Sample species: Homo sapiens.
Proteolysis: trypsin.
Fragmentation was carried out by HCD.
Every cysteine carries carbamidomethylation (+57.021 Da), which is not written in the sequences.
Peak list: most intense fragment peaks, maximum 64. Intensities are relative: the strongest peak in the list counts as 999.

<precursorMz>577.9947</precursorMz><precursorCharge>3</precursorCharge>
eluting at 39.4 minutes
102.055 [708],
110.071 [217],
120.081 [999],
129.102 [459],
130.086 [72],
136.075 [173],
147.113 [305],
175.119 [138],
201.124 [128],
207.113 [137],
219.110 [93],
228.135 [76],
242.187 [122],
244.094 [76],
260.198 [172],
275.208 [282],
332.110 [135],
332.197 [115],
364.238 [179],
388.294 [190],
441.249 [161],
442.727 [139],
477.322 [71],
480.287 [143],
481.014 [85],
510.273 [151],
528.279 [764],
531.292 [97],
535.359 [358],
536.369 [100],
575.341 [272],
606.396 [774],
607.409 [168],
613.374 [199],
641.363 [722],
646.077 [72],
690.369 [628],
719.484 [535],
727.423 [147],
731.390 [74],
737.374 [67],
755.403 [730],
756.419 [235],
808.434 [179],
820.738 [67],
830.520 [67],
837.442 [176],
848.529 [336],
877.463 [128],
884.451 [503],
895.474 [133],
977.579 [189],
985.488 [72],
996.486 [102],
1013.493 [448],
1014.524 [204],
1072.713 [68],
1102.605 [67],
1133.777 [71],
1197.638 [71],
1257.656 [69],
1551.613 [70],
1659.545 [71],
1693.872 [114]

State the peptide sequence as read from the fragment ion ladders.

The 3+ precursor at m/z 577.9947 corresponds to a neutral mass of 1730.962 Da.

Here is the y series, read from the C-terminus and starting from water plus a proton (19.018):
y1 147.113: +128.095 = K
y2 275.208: +128.095 = K
y3 388.294: +113.086 = L/I
y4 535.359: +147.065 = F
y5 606.396: +71.037 = A
y6 719.484: +113.088 = L/I
y7 848.529: +129.045 = E
y8 977.579: +129.050 = E
Last y ion to whole peptide (MH+): 754.39 = an unread stretch

The b-ion series, read from the N-terminus, with a start of 1.007 (one proton):
b? 441.249: +440.242 = an unread stretch
b? 528.279: +87.030 = S
b? 641.363: +113.084 = L/I
b? 755.403: +114.040 = N
b? 884.451: +129.048 = E
b? 1013.493: +129.042 = E

Sequence with mass gaps: <440.242>SLNEELAFLKK. L is written for L/I.

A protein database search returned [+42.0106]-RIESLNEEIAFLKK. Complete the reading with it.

[+42.0106]-RIE accounts for the 440.242 gap (calc. 440.238).
Its calculated mass is 1730.957 Da, and the precursor gives 1730.962.

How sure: 99%
Peak annotations:
  147.113 y1
  275.208 y2
  388.294 y3
  535.359 y4
  606.396 y5
  719.484 y6
  848.529 y7
  977.579 y8
  441.249 b3
  528.279 b4
  641.363 b5
  755.403 b6
  884.451 b7
  442.727 b7^2
  1013.493 b8
  129.102 y1-H2O
  130.086 y1-NH3
  830.520 y7-H2O
  480.287 y8-H2O^2
  510.273 b4-H2O
  201.124 int. SL
  228.135 int. LN
  242.187 int. LK
  244.094 int. NE
  332.197 int. IAF
  102.055 imm(E)
  120.081 imm(F)